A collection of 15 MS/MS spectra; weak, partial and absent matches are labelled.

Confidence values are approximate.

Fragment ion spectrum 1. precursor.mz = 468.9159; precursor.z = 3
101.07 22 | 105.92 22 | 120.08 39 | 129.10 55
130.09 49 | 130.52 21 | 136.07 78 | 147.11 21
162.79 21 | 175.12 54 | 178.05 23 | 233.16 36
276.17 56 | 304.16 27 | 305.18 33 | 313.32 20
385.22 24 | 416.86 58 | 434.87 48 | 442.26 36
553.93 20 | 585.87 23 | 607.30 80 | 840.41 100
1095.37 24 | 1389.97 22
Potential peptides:
1. KEALIDGASSQSAK - 0.90
Mass error: +0.2 ppm
Protein match: Putative metalloprotease (SAMN05444388_103210, A0A1M5KTU8)
Explained peaks: 101.07 = imm Q; 129.10 = y1-H2O; 130.09 = y1-NH3; 147.11 = y1; 304.16 = y6(2+); 305.18 = y3; 442.26 = b4; 607.30 = y6

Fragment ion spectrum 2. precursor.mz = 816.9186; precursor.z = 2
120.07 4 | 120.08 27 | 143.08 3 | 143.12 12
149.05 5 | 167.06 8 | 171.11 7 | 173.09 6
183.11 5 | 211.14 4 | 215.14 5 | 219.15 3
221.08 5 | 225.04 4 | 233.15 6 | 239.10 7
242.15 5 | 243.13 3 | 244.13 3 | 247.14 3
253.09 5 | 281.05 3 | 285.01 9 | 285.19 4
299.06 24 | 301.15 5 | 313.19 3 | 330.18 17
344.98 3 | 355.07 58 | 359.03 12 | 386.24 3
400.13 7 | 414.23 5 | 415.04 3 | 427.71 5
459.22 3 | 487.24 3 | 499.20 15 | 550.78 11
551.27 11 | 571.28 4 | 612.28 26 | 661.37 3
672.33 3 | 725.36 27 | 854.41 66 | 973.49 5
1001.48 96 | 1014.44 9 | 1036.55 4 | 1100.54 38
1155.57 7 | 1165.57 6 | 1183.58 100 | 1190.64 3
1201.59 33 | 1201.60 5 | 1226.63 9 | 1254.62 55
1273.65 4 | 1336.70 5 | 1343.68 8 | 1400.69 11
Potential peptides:
1. DHM[Oxidation]VLLEFVTAAGIT - 0.99
Mass error: -0.2 ppm
Protein match: Green fluorescent protein (GFP, P42212)
Explained peaks: 120.07 = y1; 120.08 = imm F; 143.08 = int. AA; 143.12 = int. GI-CO; 171.11 = int. GI; 173.09 = int. TA; 215.14 = y2-H2O; 219.15 = int. FV-CO; 233.15 = y2; 242.15 = int. AGI; 243.13 = int. LE; 244.13 = int. TAA; 247.14 = int. FV; 253.09 = b2; 301.15 = int. TAAG; 313.19 = int. AAGI; 400.13 = b3; 414.23 = y5-H2O; 427.71 = b7(2+); 499.20 = b4; 550.78 = b9(2+); 612.28 = b5; 672.33 = b12(2+); 725.36 = b6; 854.41 = b7; 973.49 = a8; 1001.48 = b8; 1036.55 = b9-CH4SO; 1100.54 = b9; 1183.58 = b10-H2O; 1201.59 = b10; 1254.62 = b11-H2O; 1400.69 = b13

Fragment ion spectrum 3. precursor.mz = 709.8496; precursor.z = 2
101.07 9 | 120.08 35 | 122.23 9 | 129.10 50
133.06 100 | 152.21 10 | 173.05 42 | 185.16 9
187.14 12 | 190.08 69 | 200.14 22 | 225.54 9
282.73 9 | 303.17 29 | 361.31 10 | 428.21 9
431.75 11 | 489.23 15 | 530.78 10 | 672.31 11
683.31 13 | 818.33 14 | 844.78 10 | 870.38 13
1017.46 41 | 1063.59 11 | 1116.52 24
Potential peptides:
1. AKPSDGEANFVLGN - 0.90
Mass error: +0.6 ppm
Explained peaks: 120.08 = imm F; 133.06 = y1; 173.05 = y2-NH3; 190.08 = y2; 200.14 = b2; 303.17 = y3; 428.21 = int. KPSD; 870.38 = b9; 1017.46 = b10; 1116.52 = b11

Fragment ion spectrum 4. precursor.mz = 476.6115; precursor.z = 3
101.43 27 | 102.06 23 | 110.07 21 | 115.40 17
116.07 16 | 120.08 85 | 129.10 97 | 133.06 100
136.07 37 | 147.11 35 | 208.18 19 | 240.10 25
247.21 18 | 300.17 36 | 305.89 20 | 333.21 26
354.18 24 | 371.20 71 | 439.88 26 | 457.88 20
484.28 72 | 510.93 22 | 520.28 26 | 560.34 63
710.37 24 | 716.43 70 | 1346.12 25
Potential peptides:
1. [Carbamidomethyl]-NKAIVEGVNLVSK - 0.35
2. NK[Carbamidomethyl]AIVEGVNLVSK - 0.35
3. something else - 0.30
Explained peaks, taking the likeliest candidate: 102.06 = imm E; 129.10 = y1-H2O; 147.11 = y1; 300.17 = b2; 333.21 = y3; 354.18 = b3-NH3; 371.20 = b3; 484.28 = b4; 560.34 = y5; 716.43 = y7

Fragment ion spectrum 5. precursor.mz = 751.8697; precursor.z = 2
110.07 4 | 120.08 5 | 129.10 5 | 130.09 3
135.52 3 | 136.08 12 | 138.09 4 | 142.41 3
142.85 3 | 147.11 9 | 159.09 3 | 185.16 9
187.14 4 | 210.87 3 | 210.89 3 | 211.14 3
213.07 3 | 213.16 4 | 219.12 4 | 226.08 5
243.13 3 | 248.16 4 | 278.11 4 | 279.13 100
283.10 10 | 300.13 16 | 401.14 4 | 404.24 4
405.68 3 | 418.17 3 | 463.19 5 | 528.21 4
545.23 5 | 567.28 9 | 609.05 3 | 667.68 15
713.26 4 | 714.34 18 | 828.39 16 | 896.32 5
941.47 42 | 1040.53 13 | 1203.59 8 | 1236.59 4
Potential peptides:
1. GNQYVLNFM[Dioxidation]GVTK - 0.90
Mass error: +0.9 ppm
Explained peaks: 120.08 = imm F; 129.10 = y1-H2O; 130.09 = y1-NH3; 136.08 = imm Y; 147.11 = y1; 185.16 = int. VL-CO; 213.16 = int. VL; 248.16 = y2; 283.10 = b3-NH3; 300.13 = b3; 404.24 = y4; 405.68 = y7-H2O(2+); 463.19 = b4; 545.23 = b5-NH3; 567.28 = y5; 714.34 = y6; 828.39 = y7; 941.47 = y8; 1040.53 = y9; 1203.59 = y10

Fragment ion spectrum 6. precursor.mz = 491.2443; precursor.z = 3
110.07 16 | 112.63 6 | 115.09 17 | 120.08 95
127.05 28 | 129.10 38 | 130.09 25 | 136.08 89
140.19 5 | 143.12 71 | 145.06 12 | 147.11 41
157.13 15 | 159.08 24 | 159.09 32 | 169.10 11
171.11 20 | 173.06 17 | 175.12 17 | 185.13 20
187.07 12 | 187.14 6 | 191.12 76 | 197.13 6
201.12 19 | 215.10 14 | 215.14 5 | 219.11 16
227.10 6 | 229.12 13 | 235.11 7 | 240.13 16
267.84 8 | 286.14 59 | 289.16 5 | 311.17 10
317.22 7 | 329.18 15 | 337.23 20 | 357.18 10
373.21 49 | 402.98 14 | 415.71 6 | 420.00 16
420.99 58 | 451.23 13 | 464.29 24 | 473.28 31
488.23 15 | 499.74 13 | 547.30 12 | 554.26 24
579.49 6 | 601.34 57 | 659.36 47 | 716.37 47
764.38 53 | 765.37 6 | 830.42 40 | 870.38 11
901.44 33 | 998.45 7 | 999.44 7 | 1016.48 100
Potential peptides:
1. GDLAVDANN[Deamidated]HFGIK - 0.95
Mass error: +0.5 ppm
Protein match: Peptidoglycan hydrolase (SAMN05444388_11381, A0A1M5UBY8)
Explained peaks: 110.07 = imm H; 120.08 = imm F; 129.10 = y1-H2O; 130.09 = y1-NH3; 145.06 = a2; 147.11 = y1; 173.06 = b2; 286.14 = b3; 317.22 = y3; 329.18 = a4; 357.18 = b4; 415.71 = y7(2+); 451.23 = y8(2+); 464.29 = y4; 499.74 = y9-H2O(2+); 601.34 = y5; 716.37 = y6; 830.42 = y7; 901.44 = y8; 998.45 = y9-H2O; 999.44 = y9-NH3; 1016.48 = y9

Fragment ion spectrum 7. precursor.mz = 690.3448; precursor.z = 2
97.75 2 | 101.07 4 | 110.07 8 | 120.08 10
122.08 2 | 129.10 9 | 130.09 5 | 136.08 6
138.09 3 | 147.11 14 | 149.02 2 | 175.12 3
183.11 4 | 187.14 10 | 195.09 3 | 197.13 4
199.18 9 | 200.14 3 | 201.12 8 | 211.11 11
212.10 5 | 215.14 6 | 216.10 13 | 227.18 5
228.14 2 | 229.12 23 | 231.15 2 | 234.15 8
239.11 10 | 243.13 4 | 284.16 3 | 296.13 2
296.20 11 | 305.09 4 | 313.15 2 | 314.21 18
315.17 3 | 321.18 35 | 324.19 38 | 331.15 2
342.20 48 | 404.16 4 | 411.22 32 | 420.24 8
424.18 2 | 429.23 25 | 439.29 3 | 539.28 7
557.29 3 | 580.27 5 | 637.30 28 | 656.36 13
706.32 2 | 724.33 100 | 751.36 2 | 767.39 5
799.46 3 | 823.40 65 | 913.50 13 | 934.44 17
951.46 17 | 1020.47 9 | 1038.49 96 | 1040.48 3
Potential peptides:
1. [Formyl]-VTISQVSGC[Carbamidomethyl]VSSK - 0.80
2. VT[Formyl]ISQVSGC[Carbamidomethyl]VSSK - 0.10
Protein match: SprC (sprC, A1E5U3)
Explained peaks, taking the likeliest candidate: 101.07 = imm Q; 129.10 = y1-H2O; 130.09 = y1-NH3; 147.11 = y1; 187.14 = int. TI-CO; 197.13 = int. TI-H2O; 200.14 = int. QV-CO; 201.12 = a2; 211.11 = b2-H2O; 215.14 = int. TI; 216.10 = int. SQ; 228.14 = int. QV; 229.12 = b2; 234.15 = y2; 305.09 = int. SGC[Carbamidomethyl]; 314.21 = a3; 315.17 = int. SQV; 321.18 = y3; 324.19 = b3-H2O; 342.20 = b3; 404.16 = int. VSGC[Carbamidomethyl]; 411.22 = b4-H2O; 420.24 = y4; 429.23 = b4; 539.28 = b5-H2O; 557.29 = b5; 580.27 = y5; 637.30 = y6; 656.36 = b6; 706.32 = y7-H2O; 724.33 = y7; 823.40 = y8; 951.46 = y9; 1038.49 = y10

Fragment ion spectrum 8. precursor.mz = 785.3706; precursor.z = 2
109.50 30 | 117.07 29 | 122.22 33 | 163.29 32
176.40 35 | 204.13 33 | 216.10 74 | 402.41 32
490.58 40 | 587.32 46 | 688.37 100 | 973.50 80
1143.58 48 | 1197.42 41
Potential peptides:
1. TNFSM[Oxidation]N[Deamidated]GLTGNQIR - 0.55
2. something else - 0.45
Explained peaks: 216.10 = b2; 587.32 = y5; 688.37 = y6; 973.50 = y9

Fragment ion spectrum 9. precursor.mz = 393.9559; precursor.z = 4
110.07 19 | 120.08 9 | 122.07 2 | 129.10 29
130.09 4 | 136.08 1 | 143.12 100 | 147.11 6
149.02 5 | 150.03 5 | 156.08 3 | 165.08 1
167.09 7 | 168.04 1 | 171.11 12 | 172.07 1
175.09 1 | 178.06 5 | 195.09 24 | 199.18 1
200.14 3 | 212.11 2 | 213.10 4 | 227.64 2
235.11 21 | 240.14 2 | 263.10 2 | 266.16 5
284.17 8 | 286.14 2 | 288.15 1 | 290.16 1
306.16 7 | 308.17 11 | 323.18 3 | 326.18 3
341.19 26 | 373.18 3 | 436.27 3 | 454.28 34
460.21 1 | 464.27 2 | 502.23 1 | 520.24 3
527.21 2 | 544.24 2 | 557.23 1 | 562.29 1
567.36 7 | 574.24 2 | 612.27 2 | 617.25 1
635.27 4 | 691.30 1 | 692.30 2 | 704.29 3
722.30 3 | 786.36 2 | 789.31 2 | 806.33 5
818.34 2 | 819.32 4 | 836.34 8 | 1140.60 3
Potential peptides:
1. GIDFKEDSNILGHK - 0.75
2. something else - 0.25
Explained peaks: 110.07 = imm H; 120.08 = imm F; 129.10 = y1-H2O; 130.09 = y1-NH3; 143.12 = a2; 147.11 = y1; 167.09 = int. GH-CO; 171.11 = b2; 195.09 = int. GH; 227.64 = y4(2+); 235.11 = int. DF-CO; 263.10 = int. DF; 266.16 = y2-H2O; 284.17 = y2; 286.14 = b3; 308.17 = int. LGH; 323.18 = y3-H2O; 341.19 = y3; 436.27 = y4-H2O; 454.28 = y4; 460.21 = int. KEDS; 520.24 = int. DFKE; 562.29 = y10-NH3(2+); 567.36 = y5; 1140.60 = y10

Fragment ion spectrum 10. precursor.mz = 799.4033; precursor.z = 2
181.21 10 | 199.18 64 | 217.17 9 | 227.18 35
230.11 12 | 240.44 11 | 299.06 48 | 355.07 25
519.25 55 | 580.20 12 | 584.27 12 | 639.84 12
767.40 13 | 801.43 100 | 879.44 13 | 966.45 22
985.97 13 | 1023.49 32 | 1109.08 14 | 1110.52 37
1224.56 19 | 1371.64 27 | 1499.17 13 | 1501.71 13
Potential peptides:
1. LLFNSGSW[Trp->Kynurenin]AVGTEGR - 0.85
2. something else - 0.15
Mass error: +1.5 ppm
Explained peaks: 199.18 = a2; 227.18 = b2; 519.25 = y5; 879.44 = y8; 966.45 = y9; 1023.49 = y10; 1110.52 = y11; 1224.56 = y12; 1371.64 = y13

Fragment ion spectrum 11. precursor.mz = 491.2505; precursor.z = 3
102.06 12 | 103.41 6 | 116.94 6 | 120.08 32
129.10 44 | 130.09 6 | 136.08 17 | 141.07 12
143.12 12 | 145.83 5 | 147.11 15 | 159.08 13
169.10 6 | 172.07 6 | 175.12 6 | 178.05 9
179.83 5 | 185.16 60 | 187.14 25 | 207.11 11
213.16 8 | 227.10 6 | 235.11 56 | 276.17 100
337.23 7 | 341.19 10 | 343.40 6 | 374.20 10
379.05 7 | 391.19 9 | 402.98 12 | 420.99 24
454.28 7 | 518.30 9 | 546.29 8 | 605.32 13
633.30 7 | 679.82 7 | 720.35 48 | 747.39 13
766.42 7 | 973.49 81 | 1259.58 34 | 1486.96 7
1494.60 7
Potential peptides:
1. IVGDNPEDIKN[Deamidated]TR - 0.99
Mass error: -1.2 ppm
Protein match: Subtilase family protein (SAMN05444388_101751, A0A1M5H8U8)
Explained peaks: 102.06 = imm E; 175.12 = y1; 185.16 = a2; 213.16 = b2; 227.10 = int. PE; 276.17 = y2; 374.20 = y6(2+); 391.19 = y3; 679.82 = y12(2+); 747.39 = y6; 973.49 = y8; 1259.58 = y11

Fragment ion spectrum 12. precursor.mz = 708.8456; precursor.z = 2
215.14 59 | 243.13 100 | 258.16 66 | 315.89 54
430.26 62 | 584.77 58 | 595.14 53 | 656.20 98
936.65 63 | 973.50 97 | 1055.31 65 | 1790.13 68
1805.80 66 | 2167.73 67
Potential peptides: not identified

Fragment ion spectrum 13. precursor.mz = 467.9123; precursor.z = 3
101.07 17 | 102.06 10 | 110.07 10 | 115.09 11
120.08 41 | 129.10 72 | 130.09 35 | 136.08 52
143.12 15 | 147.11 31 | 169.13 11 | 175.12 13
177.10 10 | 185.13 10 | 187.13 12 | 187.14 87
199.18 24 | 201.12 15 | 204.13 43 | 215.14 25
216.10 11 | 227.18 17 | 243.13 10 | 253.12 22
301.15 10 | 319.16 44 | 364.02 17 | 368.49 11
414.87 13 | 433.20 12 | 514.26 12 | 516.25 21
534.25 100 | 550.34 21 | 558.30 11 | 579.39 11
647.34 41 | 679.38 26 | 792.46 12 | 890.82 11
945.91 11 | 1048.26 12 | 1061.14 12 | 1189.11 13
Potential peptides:
1. LLQADDVITNN[Deamidated]GK - 0.98
Mass error: +0.2 ppm
Protein match: TonB-linked outer membrane protein, SusC/RagA family (SAMN05444388_102376, A0A1M5J463)
Explained peaks: 101.07 = imm Q; 129.10 = y1-H2O; 130.09 = y1-NH3; 147.11 = y1; 199.18 = a2; 204.13 = y2; 227.18 = b2; 301.15 = y3-H2O; 319.16 = y3; 433.20 = y4; 516.25 = y5-H2O; 534.25 = y5; 647.34 = y6

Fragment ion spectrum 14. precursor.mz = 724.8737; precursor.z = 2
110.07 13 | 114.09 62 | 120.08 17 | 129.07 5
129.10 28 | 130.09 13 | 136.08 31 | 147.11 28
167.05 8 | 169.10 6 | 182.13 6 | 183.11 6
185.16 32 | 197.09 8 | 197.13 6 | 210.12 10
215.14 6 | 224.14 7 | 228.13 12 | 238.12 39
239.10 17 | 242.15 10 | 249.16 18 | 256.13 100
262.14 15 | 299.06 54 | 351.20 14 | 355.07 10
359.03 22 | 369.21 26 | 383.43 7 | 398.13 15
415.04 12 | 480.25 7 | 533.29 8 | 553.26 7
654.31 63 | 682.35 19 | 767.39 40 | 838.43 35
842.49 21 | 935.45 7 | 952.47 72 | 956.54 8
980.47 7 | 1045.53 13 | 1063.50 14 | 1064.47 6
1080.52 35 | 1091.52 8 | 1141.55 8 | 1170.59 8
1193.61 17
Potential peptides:
1. [Acetyl]-VNLQNAITNYEK - 0.50
2. something else - 0.50
Explained peaks: 114.09 = a1; 129.10 = y1-H2O; 130.09 = y1-NH3; 136.08 = imm Y; 147.11 = y1; 197.13 = int. IT-H2O; 215.14 = int. IT; 228.13 = a2; 238.12 = b2-H2O; 242.15 = int. LQ; 256.13 = b2; 351.20 = b3-H2O; 369.21 = b3; 480.25 = b4-NH3; 553.26 = y4; 654.31 = y5; 682.35 = b6; 767.39 = y6; 838.43 = y7; 935.45 = y8-NH3; 952.47 = y8; 1063.50 = y9-NH3; 1080.52 = y9; 1193.61 = y10

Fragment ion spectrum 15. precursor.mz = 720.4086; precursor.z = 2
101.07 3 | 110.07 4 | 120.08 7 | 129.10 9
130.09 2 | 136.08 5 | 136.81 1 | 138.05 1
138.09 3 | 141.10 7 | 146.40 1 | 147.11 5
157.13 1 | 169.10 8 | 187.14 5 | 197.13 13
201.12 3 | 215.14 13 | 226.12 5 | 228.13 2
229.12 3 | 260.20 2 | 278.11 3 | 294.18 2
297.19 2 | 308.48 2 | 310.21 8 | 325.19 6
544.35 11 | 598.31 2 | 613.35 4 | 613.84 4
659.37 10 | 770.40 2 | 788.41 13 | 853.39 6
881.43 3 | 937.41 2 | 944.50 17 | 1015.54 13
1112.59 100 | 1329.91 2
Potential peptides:
1. ITIPAGVEN[Deamidated]GQVIK - 0.99
Mass error: -0.3 ppm
Explained peaks: 101.07 = imm Q; 129.10 = y1-H2O; 130.09 = y1-NH3; 141.10 = int. PA-CO; 147.11 = y1; 169.10 = int. PA; 187.14 = a2; 197.13 = b2-H2O; 201.12 = int. VE-CO; 215.14 = b2; 226.12 = int. PAG; 228.13 = int. QV; 229.12 = int. VE; 260.20 = y2; 310.21 = b3-H2O; 325.19 = int. PAGV; 544.35 = y5; 613.35 = y12(2+); 659.37 = y6; 770.40 = y7-H2O; 788.41 = y7; 944.50 = y9; 1015.54 = y10; 1112.59 = y11

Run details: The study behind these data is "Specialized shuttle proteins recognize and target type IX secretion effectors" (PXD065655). Sample source (organism): Flavobacterium johnsoniae. The study asks which PorP/SprF-like shuttle proteins recognize Type B C-terminal domains (CTDs) of type IX secretion substrates in Flavobacterium johnsoniae. Strains producing sfGFP fused to various CTDs, or periplasmic sfGFP as a control, were cross-linked and anti-GFP pull-downs were analysed by label-free quantitative proteomics, with three biological replicates each injected three times. The digesting enzyme was trypsin. Source instrument: Q Exactive Plus. Fragments with a clear isotope pattern were recalculated as singly charged ions.